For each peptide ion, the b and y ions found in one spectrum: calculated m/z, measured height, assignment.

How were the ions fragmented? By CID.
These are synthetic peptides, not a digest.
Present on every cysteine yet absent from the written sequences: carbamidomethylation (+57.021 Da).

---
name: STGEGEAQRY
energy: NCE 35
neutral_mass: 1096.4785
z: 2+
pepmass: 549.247
masses: [182.081, 189.087, 246.108, 338.182, 362.175, 375.151, 426.696, 432.173, 455.207, 458.710, 466.241, 505.731, 537.278, 561.215, 632.252, 666.321, 723.342, 760.311, 852.385, 909.406, 916.412]
heights: [4.0, 13.0, 2.0, 34.0, 2.0, 22.0, 2.0, 5.0, 47.0, 42.0, 35.0, 11.0, 59.0, 6.0, 5.0, 21.0, 100.0, 10.0, 13.0, 66.0, 10.0]
label: ["y1", "b2", "b3", "y2", "y6²⁺", "b4", "y7²⁺", "b5", "y8²⁺", "b9²⁺", "y3", "y9²⁺", "y4", "b6", "b7", "y5", "y6", "b8", "y7", "y8", "b9"]

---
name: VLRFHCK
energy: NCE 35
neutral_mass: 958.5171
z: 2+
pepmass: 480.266
masses: [147.113, 213.160, 258.668, 307.143, 327.198, 369.261, 374.190, 407.213, 430.732, 444.202, 516.329, 591.271, 653.388, 747.372, 813.419]
heights: [5.0, 3.0, 1.0, 50.0, 6.0, 12.0, 5.0, 50.0, 7.0, 16.0, 7.0, 9.0, 100.0, 9.0, 27.0]
label: ["y1", "b2", "b4²⁺", "y2", "b5²⁺", "b3", "y5²⁺", "b6²⁺", "y6²⁺", "y3", "b4", "y4", "b5", "y5", "b6"]

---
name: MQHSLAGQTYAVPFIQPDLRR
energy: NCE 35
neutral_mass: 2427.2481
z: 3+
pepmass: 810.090
masses: [260.106, 397.165, 427.203, 444.304, 449.267, 484.197, 571.327, 597.281, 620.862, 644.311, 656.384, 668.318, 692.838, 725.340, 737.912, 766.372, 784.442, 788.436, 852.465, 853.398, 880.976, 916.494, 954.446, 973.036, 992.983, 1016.552, 1085.082, 1117.510, 1127.576, 1141.648, 1149.111, 1188.547, 1287.615]
heights: [4.0, 10.0, 2.0, 6.0, 2.0, 6.0, 24.0, 8.0, 2.0, 4.0, 10.0, 20.0, 2.0, 20.0, 18.0, 8.0, 4.0, 28.0, 12.0, 6.0, 42.0, 92.0, 4.0, 66.0, 4.0, 98.0, 100.0, 8.0, 4.0, 6.0, 4.0, 2.0, 10.0]
label: ["b2", "b3", "b8²⁺", "y3", "y7²⁺", "b4", "y9²⁺", "b5", "y10²⁺", "b12²⁺", "y5", "b6", "b13²⁺", "b7", "y12²⁺", "b14²⁺", "y6", "y13²⁺", "y14²⁺", "b8", "y15²⁺", "y16²⁺", "b9", "y17²⁺", "b18²⁺", "y18²⁺", "y19²⁺", "b10", "b20²⁺", "y9", "y20²⁺", "b11", "b12"]

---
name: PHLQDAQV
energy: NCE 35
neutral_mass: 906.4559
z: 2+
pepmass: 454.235
masses: [235.119, 246.145, 296.148, 317.182, 331.666, 348.203, 395.696, 432.209, 476.262, 560.267, 591.289, 662.326, 673.352, 790.384]
heights: [9.0, 10.0, 1.0, 7.0, 16.0, 6.0, 100.0, 13.0, 18.0, 5.0, 13.0, 29.0, 2.0, 42.0]
label: ["b2", "y2", "b5²⁺", "y3", "b6²⁺", "b3", "b7²⁺", "y4", "b4", "y5", "b5", "b6", "y6", "b7"]

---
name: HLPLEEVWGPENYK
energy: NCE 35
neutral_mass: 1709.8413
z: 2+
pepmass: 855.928
masses: [251.150, 424.219, 590.330, 644.322, 650.314, 707.336, 719.372, 730.856, 782.875, 787.398, 818.441, 893.415, 992.484, 1004.520, 1061.542, 1121.526, 1250.569, 1287.637, 1460.706, 1564.743, 1573.790]
heights: [11.0, 1.0, 2.0, 1.0, 5.0, 15.0, 3.0, 10.0, 2.0, 8.0, 13.0, 12.0, 4.0, 18.0, 3.0, 3.0, 3.0, 2.0, 100.0, 2.0, 1.0]
label: ["b2", "y3", "b5", "b11²⁺", "y5", "y6", "b6", "y12²⁺", "b13²⁺", "y13²⁺", "b7", "y7", "y8", "b8", "b9", "y9", "y10", "b11", "y12", "b13", "y13"]

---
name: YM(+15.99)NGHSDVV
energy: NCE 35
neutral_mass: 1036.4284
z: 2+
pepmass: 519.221
masses: [217.155, 311.106, 411.148, 419.214, 425.149, 437.690, 460.682, 613.294, 619.229, 706.261, 727.337, 821.288, 874.372, 920.357]
heights: [4.0, 5.0, 15.0, 3.0, 1.0, 9.0, 100.0, 1.0, 5.0, 3.0, 11.0, 12.0, 2.0, 20.0]
label: ["y2", "b2", "b7²⁺", "y4", "b3", "y8²⁺", "b8²⁺", "y6", "b5", "b6", "y7", "b7", "y8", "b8"]

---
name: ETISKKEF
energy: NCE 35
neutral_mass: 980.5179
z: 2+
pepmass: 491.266
masses: [376.221, 408.727, 423.224, 426.745, 638.351, 687.404, 751.435]
heights: [20.0, 40.0, 20.0, 100.0, 40.0, 10.0, 30.0]
label: ["y6²⁺", "b7²⁺", "y3", "y7²⁺", "y5", "b6", "y6"]

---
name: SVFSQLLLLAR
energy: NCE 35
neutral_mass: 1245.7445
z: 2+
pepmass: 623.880
masses: [187.108, 246.156, 334.176, 359.240, 413.779, 421.208, 472.324, 530.829, 549.267, 580.364, 585.408, 662.351, 698.492, 775.435, 826.551, 888.519, 913.583, 1001.603, 1060.651, 1072.640]
heights: [2.0, 8.0, 4.0, 15.0, 2.0, 4.0, 21.0, 100.0, 5.0, 2.0, 21.0, 6.0, 26.0, 5.0, 19.0, 5.0, 16.0, 5.0, 20.0, 2.0]
label: ["b2", "y2", "b3", "y3", "y7²⁺", "b4", "y4", "y9²⁺", "b5", "y10²⁺", "y5", "b6", "y6", "b7", "y7", "b8", "y8", "b9", "y9", "b10"]

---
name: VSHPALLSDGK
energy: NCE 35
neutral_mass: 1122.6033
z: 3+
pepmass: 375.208
masses: [147.113, 187.108, 203.600, 204.134, 246.632, 260.142, 303.174, 316.684, 319.161, 324.167, 352.203, 359.716, 400.729, 403.232, 406.193, 460.745, 469.259, 489.256, 492.257, 512.775, 519.277, 605.341, 632.361, 718.425, 800.451]
heights: [1.0, 3.0, 8.0, 34.0, 10.0, 30.0, 24.0, 9.0, 7.0, 7.0, 3.0, 40.0, 22.0, 6.0, 93.0, 38.0, 7.0, 2.0, 11.0, 100.0, 45.0, 37.0, 9.0, 6.0, 4.0]
label: ["y1", "b2", "y4²⁺", "y2", "b5²⁺", "y5²⁺", "b6²⁺", "y6²⁺", "y3", "b3", "y7²⁺", "b7²⁺", "y8²⁺", "b8²⁺", "y4", "b9²⁺", "y9²⁺", "b10²⁺", "b5", "y10²⁺", "y5", "b6", "y6", "b7", "y8"]